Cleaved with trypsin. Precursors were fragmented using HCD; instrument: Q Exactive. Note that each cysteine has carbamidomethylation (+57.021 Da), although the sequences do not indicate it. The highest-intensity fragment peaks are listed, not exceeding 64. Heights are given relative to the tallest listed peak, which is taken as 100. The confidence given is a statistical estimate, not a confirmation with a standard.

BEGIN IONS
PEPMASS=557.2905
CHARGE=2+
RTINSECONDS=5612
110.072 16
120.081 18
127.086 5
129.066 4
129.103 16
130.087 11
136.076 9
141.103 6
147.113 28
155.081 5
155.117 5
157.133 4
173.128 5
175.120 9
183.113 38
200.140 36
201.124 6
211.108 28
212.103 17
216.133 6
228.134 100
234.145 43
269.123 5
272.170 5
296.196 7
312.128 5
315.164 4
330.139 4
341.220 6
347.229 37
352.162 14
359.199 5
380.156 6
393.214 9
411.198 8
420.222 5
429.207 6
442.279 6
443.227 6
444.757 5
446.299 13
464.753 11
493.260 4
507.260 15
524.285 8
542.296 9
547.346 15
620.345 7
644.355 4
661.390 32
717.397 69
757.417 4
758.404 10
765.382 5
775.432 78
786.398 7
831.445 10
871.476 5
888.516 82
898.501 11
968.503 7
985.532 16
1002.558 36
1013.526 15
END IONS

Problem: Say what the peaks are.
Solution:
b(2) 129.07
y(1)-H2O 129.10
y(1)-NH3 130.09
y(1) 147.11
y(6)^2 359.20
b(5)-NH3 380.16
y(3) 420.22
y(8)^2 464.75
y(9)^2 493.26
y(4) 507.26
y(5) 620.35
y(6) 717.40
y(7) 831.45
y(9)-NH3 968.50
y(9) 985.53

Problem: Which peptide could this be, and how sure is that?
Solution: AGGPNPLSCLK (99%)

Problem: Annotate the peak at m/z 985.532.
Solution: The m/z 985.532 peak is y(9), meaning the last 9 residues (GPNPLSCLK), charge 1+.

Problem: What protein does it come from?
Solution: rRNA-processing protein UTP23 homolog (UTP23, A0A8V0Y428, Gallus gallus), residues 198 to 208.